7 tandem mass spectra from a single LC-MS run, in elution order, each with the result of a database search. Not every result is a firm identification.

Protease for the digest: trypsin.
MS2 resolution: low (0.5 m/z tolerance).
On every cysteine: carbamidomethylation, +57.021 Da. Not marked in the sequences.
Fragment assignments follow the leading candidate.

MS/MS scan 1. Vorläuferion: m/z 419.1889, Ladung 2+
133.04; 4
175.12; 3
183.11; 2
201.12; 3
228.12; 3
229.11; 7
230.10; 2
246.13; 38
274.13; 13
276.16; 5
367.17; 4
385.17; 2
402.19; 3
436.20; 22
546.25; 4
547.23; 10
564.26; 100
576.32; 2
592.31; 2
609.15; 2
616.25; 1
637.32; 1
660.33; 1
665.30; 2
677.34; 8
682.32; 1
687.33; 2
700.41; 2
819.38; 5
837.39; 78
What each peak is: b6+ = 564.26, b4+ = 436.20, y2+ = 274.13, b6-NH3+ = 547.23, b3+ = 276.16, b6-H2O+ = 546.25, y1+ = 175.12, y4+ = 402.19, y4-NH3+ = 385.17
Top hit: GSMCGAVR (very likely)
Mods: only the fixed ones | Formula: C31H56N12O11S2 | Observed mass: 836.363 Da

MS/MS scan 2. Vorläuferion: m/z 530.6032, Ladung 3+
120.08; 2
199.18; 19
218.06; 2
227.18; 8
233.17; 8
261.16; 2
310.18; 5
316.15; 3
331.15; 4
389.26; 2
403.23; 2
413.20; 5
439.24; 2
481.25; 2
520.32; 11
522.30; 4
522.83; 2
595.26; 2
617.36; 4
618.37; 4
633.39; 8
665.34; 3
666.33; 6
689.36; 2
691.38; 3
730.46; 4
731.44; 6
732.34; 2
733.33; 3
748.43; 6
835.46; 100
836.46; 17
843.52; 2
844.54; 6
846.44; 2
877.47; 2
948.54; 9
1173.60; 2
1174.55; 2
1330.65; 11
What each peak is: a2+ = 233.17, y8+ = 844.54, y7+ = 731.44, y7+ isotope = 732.34, b3+ = 389.26
Top hit: EMKENNIANLATNK (very likely)
Mods: none | Formula: C65H112N20O24S | Observed mass: 1588.788 Da

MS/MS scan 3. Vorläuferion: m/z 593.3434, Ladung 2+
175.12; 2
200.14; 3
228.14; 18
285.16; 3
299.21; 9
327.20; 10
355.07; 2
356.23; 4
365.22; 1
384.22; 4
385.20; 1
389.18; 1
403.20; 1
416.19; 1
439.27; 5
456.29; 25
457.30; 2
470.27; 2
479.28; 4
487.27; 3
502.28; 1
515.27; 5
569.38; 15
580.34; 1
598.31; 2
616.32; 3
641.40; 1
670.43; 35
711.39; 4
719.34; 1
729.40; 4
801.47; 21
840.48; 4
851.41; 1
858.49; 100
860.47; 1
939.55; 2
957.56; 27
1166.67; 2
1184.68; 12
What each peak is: y8+ = 858.49, b6+ = 456.29, b6-NH3+ = 439.27, y8-H2O+ = 840.48, b9+ = 711.39, b9++ = 356.23, b3+ = 200.14, b8+ = 598.31, y1+ = 175.12, y6-H2O+ = 641.40, b8-H2O+ = 580.34
Top hit: AAGGAKAALGSRR (very likely)
Mods: none | Formula: C48H88N20O15 | Observed mass: 1184.672 Da

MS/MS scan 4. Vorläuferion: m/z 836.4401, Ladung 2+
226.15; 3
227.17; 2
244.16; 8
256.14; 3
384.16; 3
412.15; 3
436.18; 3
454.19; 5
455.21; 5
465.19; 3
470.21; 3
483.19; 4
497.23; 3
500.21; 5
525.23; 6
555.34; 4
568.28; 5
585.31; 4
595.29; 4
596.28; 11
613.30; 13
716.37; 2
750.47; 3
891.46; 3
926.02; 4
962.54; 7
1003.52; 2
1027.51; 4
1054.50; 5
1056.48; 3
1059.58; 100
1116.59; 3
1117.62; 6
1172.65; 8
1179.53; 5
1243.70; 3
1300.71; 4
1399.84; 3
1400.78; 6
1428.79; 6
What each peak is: b3+ or y2+ = 244.16, b11+ = 1172.65, a13+ = 1400.78, y9+ = 1054.50, y4+ = 500.21, y4-NH3+ = 483.19, b12+ = 1300.71
Top hit: AGDM[Oxidation]LNLALKEQQPK (very likely)
Mods: oxidation on M4 | Formula: C71H122N20O24S | Observed mass: 1670.866 Da

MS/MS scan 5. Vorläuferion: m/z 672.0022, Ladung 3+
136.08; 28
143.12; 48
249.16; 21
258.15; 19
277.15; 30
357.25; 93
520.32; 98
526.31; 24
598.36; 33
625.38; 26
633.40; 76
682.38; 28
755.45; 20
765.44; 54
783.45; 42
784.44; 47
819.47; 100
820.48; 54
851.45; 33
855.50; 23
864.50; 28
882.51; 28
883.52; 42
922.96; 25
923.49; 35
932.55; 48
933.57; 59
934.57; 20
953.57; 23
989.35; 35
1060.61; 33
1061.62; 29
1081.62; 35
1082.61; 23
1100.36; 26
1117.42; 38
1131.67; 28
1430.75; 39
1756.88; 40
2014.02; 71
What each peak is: none made
Top hit: not identified
Observed mass: 2012.985 Da

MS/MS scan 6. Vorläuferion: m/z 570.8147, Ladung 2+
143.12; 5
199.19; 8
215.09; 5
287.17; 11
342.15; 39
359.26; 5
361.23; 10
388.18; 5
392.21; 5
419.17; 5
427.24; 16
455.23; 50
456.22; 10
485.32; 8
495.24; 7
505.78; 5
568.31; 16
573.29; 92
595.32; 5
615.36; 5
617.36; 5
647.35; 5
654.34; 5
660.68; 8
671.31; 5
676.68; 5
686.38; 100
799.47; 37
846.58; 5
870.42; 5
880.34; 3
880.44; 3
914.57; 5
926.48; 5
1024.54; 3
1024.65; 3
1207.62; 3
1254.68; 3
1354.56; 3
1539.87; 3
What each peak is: y6+ = 686.38, y5+ = 573.29, b4+ = 455.23, b3+ = 342.15, y7+ = 799.47, a4+ = 427.24, b5+ = 568.31, y5++ = 287.17, b4+ isotope = 456.22, y9-NH3+ = 1024.54
Top hit: VLELLGM[Oxidation]GHR (toss-up)
Observed mass: 1139.615 Da

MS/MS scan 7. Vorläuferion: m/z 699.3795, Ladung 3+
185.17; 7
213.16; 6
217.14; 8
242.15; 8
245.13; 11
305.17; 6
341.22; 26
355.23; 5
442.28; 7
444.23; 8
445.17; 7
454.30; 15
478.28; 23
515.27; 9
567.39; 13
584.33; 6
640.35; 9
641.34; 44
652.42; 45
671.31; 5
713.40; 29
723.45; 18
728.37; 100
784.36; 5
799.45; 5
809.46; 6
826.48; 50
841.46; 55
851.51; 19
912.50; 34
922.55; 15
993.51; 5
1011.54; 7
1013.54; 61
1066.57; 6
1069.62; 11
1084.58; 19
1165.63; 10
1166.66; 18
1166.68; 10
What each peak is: b13++ = 728.37, y8+ = 826.48, y7+ = 713.40, y9-NH3+ = 922.55, y11++ = 584.33, y8-NH3+ = 809.46, y13++ = 671.31
Top hit: LYAPFYSSDILIASPLGLR (toss-up)
Observed mass: 2095.117 Da